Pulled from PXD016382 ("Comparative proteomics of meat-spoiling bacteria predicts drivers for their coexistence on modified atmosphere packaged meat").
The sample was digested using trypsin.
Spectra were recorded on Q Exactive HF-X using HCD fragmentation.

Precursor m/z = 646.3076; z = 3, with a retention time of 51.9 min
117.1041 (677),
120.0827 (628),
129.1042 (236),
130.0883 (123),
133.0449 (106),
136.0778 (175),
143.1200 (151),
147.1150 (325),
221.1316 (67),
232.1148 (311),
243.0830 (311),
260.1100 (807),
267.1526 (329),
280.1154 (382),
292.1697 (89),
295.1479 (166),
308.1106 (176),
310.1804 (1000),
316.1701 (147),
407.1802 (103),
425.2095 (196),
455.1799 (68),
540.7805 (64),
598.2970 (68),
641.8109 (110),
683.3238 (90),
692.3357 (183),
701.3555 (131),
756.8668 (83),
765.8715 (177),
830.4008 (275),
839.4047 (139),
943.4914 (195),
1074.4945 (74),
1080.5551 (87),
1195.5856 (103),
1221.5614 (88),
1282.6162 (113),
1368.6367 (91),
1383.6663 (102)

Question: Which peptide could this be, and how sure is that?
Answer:
1. VC(+57.02)FFTSN(+0.98)HIEYIDYK (0.99)

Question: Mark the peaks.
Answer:
y2: 310.1804
b2: 260.1100
imm(F): 120.0827
C(+57.02)F-CO internal: 280.1154
FF-CO internal: 267.1526
y1: 147.1150
a2: 232.1148
y6: 830.4008
y1-H2O: 129.1042
y3: 425.2095
y7: 943.4914
y11²⁺: 692.3357
y12²⁺: 765.8715
C(+57.02)F internal: 308.1106
imm(Y): 136.0778
FF internal: 295.1479
y13²⁺: 839.4047
y5: 701.3555
y1-NH3: 130.0883
y10: 1282.6162
y10²⁺: 641.8109
imm(C(cam)): 133.0449
b3: 407.1802
y9: 1195.5856
y11: 1383.6663
y11-H2O²⁺: 683.3238
y2-H2O: 292.1697
y8: 1080.5551
y12-H2O²⁺: 756.8668
C(+57.02)FF internal: 455.1799
y9²⁺: 598.2970
y8²⁺: 540.7805